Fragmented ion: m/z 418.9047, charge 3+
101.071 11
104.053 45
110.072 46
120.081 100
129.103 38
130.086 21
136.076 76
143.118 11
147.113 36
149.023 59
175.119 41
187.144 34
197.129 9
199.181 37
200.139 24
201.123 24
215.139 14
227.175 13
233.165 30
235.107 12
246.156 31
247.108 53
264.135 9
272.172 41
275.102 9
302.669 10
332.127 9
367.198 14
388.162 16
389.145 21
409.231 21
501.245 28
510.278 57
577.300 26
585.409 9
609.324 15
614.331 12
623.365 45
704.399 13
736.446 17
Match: QYNLLLTHPR
Probability correct: 99%
Lower-ranked matches: nothing close
Monoisotopic mass: 1253.6881 Da; Cleavages seen: 6 of 9; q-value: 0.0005; Precursor neutral mass: 1253.692 Da; Stretches of unproven order: Q1-L4
Fragment annotation:
136.08	Y immonium
510.28	y_4
110.07	H immonium
623.37	y_5
175.12	y_1
272.17	y_2
501.25	b_4-H2O
409.23	y_3
389.15	b_3-NH3
736.45	y_6
388.16	b_3-H2O
614.33	b_5-H2O
101.07	a_1
275.10	b_2-NH3
264.14	a_2

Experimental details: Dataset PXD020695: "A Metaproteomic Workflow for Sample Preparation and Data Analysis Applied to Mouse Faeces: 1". Faecal microbial cells extracted in phosphate/Tween buffer, SDS lysis with bead beating, acetone/methanol precipitation, LysC/trypsin digestion, C18 StageTips; EASY-nLC 1200 with 20 cm C18 column, 113 min gradient, Q Exactive HF top-12 DDA with HCD. The peptides come from proteins digested with trypsin. Tandem mass spectra were obtained on Q Exactive HF by means of HCD fragmentation.